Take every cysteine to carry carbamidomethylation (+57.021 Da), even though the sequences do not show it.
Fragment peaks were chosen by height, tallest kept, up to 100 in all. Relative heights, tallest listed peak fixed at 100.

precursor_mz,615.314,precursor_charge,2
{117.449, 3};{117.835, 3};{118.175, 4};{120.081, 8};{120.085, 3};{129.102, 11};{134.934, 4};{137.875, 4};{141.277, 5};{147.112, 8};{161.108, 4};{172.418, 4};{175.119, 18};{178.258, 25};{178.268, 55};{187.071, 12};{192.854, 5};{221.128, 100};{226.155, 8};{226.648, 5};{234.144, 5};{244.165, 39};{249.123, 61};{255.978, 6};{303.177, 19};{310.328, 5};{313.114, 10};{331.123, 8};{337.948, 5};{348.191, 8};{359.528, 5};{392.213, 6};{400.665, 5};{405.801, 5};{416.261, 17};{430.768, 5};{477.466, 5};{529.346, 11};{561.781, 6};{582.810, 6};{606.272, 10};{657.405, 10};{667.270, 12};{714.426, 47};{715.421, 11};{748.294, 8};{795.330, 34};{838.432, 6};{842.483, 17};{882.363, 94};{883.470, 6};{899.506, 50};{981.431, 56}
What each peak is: 175.119 y1, 303.177 y2, 416.261 y3, 529.346 y4, 657.405 y5, 714.426 y6, 842.483 y7, 899.506 y8, 331.123 b4, 313.114 b4-H2O
Putative peptide: GSGEGQGQILQR
Reliability: confident, 99%
Competing matches: none close
Calculated monoisotopic mass: 1228.6160 Da; Explained intensity: 23%; Cleavages seen: 8 of 11; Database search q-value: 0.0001; Measured neutral mass: 1228.613 Da; Order taken from the database: G1-E4
Likely interfering peptide: TFVSGACDASSK/2 at m/z 615.28, with 147.112 y1, 234.144 y2, 249.123 b2, 348.191 b3, 392.213 y4, 667.270 y6, 795.330 y8, 882.363 y9, 981.431 y10

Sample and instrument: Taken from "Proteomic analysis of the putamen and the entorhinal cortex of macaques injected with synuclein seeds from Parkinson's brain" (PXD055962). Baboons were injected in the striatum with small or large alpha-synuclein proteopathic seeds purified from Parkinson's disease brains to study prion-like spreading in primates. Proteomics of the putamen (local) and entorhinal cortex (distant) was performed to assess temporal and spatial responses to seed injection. Putamen and entorhinal cortex patches lysed in RIPA; 5 µg protein short SDS-PAGE, in-gel trypsin digestion, peptide extraction; label-free LC-MS/MS on Orbitrap Fusion Lumos. The sample: organism: Papio (baboon). The digestion used trypsin. For these measurements the instrument was Orbitrap Fusion Lumos and fragmentation was done by HCD.